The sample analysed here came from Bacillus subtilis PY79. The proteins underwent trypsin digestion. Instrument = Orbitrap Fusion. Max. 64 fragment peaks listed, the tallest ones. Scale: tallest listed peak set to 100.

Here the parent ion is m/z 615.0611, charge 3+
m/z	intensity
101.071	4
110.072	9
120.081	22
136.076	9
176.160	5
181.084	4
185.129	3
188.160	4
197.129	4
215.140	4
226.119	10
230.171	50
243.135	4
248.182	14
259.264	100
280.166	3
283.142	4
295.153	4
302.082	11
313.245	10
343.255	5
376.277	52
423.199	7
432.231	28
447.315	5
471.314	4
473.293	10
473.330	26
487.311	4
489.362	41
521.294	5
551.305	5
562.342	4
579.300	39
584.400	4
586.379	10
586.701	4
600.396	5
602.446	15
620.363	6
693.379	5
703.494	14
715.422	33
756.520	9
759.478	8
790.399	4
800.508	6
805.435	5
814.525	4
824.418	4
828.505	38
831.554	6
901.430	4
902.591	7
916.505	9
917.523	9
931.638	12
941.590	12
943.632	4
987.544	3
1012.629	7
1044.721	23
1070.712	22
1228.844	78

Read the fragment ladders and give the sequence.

The neutral mass is 1842.161 Da for the 3+ precursor at m/z 615.0611.

y ladder as read from the C-terminus, with water plus a proton (19.018) as the base:
y1 376.277: +357.259 = K(+229.16)
y2 489.362: +113.085 = L/I
y3 602.446: +113.084 = L/I
y4 703.494: +101.048 = T
y5 831.554: +128.060 = Q
y6 902.591: +71.037 = A
End of the y ladder to MH+: 940.58 = a stretch of undetermined residues

b series (read from the N-terminus; start 1.007, a proton):
b2 473.293: +472.286 = a gap that may be D + K(+229.16) (this step gives no order)
b3 586.379: +113.086 = L/I
b4 715.422: +129.043 = E
b5 828.505: +113.083 = L/I
b6 941.590: +113.085 = L/I
b7 1012.629: +71.039 = A

Putting the steps together: {472.286}LELLAQTLLK[+229.1629]. This is not a full sequence. L stands for leucine or isoleucine, which have the same mass.

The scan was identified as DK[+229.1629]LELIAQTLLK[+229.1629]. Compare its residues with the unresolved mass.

DK[+229.1629] weighs 472.285, for the gap of 472.286.
The peptide's calculated mass is 1842.160 Da.

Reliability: confident, 99%
Fragment assignments:
m/z 101.071: Q immonium
m/z 230.171: cleaved tag
m/z 376.277: y1
m/z 473.293: b2
m/z 489.362: y2
m/z 586.379: b3
m/z 600.396: internal K[+229.1629]LE
m/z 602.446: y3
m/z 703.494: y4
m/z 715.422: b4
m/z 800.508: a5
m/z 814.525: y5-NH3
m/z 828.505: b5
m/z 831.554: y5
m/z 902.591: y6
m/z 941.590: b6
m/z 1012.629: b7